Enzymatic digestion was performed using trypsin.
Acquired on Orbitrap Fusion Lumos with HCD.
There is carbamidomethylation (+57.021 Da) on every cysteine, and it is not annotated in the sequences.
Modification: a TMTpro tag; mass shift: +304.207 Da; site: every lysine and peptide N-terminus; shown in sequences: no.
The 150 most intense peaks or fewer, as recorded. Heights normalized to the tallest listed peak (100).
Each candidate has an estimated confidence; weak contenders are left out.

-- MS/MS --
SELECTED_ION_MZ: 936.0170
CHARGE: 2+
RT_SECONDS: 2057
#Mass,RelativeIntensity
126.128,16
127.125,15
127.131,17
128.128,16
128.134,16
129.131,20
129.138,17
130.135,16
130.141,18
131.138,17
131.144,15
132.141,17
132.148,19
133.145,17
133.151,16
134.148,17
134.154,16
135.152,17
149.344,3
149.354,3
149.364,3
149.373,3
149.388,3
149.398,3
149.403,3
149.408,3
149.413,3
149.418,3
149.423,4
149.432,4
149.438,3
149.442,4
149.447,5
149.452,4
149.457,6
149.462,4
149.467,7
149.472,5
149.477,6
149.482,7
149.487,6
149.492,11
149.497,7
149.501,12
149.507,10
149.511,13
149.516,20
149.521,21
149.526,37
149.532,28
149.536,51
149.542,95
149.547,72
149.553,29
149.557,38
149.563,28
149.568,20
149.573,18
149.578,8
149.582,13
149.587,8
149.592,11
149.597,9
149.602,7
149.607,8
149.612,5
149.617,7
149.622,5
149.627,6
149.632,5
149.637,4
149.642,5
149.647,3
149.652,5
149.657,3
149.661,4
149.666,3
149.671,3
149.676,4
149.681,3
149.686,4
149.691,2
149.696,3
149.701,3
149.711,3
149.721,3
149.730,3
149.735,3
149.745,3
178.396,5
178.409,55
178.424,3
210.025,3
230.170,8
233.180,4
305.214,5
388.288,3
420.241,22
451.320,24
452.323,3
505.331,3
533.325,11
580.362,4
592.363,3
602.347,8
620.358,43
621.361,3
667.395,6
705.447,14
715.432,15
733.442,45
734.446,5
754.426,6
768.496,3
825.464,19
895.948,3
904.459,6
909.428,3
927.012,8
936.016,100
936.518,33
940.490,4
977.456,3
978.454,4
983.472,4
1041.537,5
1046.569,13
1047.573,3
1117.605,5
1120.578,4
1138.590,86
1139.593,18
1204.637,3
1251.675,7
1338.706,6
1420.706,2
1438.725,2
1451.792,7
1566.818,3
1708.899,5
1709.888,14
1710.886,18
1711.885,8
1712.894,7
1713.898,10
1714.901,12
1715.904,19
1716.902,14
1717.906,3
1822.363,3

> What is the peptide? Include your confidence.
DLSIPTDASSEK
Match confidence: firm, 99%

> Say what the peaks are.
  451.320 y1
  580.362 y2
  667.395 y3
  754.426 y4
  825.464 y5
  940.490 y6
  1041.537 y7
  1138.590 y8
  1251.675 y9
  1338.706 y10
  1451.792 y11
  420.241 b1
  533.325 b2
  620.358 b3
  733.442 b4
  1046.569 b7
  1117.605 b8
  1204.637 b9
  1420.706 b11
  1120.578 y8-H2O
  602.347 b3-H2O
  715.432 b4-H2O
  505.331 a2
  592.363 a3
  705.447 a4
  927.012 precursor-H2O(2+)
  936.016 precursor(2+)
  305.214 tag ion
  126.128 tag reporter
  127.125 tag reporter
  127.131 tag reporter
  128.128 tag reporter
  128.134 tag reporter
  129.131 tag reporter
  129.138 tag reporter
  130.135 tag reporter
  130.141 tag reporter
  131.138 tag reporter
  131.144 tag reporter
  132.141 tag reporter
  132.148 tag reporter
  133.145 tag reporter
  133.151 tag reporter
  134.148 tag reporter
  134.154 tag reporter
  135.152 tag reporter
  452.323 y1+i
  621.361 b3+i
  734.446 b4+i
  936.518 precursor(2+)+i
  1047.573 b7+i
  1139.593 y8+i

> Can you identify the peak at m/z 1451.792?
m/z 1451.792, ion y11, the last 11 residues (LSIPTDASSEK), charge 1+.

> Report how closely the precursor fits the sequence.
Since the calculated m/z is 936.0163, the error works out to +0.7 ppm.

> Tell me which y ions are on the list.
y1, y2, y3, y4, y5, y6, y7, y8, y9, y10 and y11.